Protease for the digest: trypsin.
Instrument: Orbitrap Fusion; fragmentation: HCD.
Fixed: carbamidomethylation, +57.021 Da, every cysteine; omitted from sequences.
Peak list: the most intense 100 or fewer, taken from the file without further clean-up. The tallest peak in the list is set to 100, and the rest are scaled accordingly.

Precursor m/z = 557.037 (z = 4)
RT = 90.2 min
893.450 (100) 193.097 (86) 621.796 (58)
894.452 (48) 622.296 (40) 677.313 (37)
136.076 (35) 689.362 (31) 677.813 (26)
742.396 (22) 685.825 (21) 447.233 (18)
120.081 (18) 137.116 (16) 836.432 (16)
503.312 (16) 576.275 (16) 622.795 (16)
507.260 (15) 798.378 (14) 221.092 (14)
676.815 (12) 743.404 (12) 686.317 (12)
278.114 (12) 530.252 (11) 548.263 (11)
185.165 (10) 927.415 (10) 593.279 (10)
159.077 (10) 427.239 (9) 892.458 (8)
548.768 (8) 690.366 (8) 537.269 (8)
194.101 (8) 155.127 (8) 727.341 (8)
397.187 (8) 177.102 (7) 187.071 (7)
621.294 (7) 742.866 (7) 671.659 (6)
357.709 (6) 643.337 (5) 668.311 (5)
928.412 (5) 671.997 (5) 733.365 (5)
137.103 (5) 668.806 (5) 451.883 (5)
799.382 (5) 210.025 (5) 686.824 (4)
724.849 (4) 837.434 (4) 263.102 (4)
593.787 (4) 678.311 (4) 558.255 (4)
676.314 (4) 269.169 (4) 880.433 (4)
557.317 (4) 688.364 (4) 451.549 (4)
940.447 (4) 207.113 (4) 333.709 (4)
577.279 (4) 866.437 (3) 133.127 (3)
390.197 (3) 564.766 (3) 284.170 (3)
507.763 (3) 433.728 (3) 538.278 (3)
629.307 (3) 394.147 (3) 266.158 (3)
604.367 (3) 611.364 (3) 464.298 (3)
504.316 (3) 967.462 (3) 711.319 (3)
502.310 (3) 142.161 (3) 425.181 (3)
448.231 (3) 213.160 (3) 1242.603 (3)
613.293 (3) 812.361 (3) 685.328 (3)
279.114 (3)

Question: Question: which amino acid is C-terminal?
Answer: That is lysine (K).

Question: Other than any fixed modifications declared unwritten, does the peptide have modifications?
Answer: Yes, namely a heavy SILAC label on K3, a heavy SILAC label on R14 and a heavy SILAC label on K21.

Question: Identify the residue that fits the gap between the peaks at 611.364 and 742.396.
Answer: The spacing of 131.032 matches methionine (M), whose residue mass is 131.040.

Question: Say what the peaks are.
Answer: 155.13 = y1 +K(+8.01), 269.17 = y3 +GG, 427.24 = y5 +GT, 866.44 = y9, 433.73 = y9^2, 507.26 = y10^2 +F, 564.77 = y11^2 +D, 593.28 = y12^2 +G, 1242.60 = y13 +G, 621.80 = y13^2, 685.83 = y14^2 +Q, 671.66 = y19^3, 213.16 = b2 +VI, 464.30 = b4 +K(+8.01)D, 611.36 = b5 +F, 742.40 = b6 +M, 137.12 = y1-H2O, 177.10 = y4-NH3^2, 613.29 = y13-NH3^2, 676.82 = y14-H2O^2, 677.31 = y14-NH3^2, 733.37 = y15-H2O^2, 185.17 = a2, 530.25 = int. K(+8.01)DFM, 120.08 = imm(F), 507.76 = y10^2 iso1, 622.30 = y13^2 iso1, 622.80 = y13^2 iso2, 672.00 = y19^3 iso1, 677.81 = y14-NH3^2 iso1, 678.31 = y14-NH3^2 iso2, 743.40 = b6 iso1

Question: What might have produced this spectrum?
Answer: VIK(+8.01)DFMIQGGDFTR(+10.01)GDGTGGK(+8.01)
Conf.: 99%
Alternative assignments: n/a

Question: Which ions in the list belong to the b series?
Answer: b2, b4, b5 and b6.

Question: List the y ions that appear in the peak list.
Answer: y1, y3, y5, y9, y10, y11, y12, y13, y14 and y19.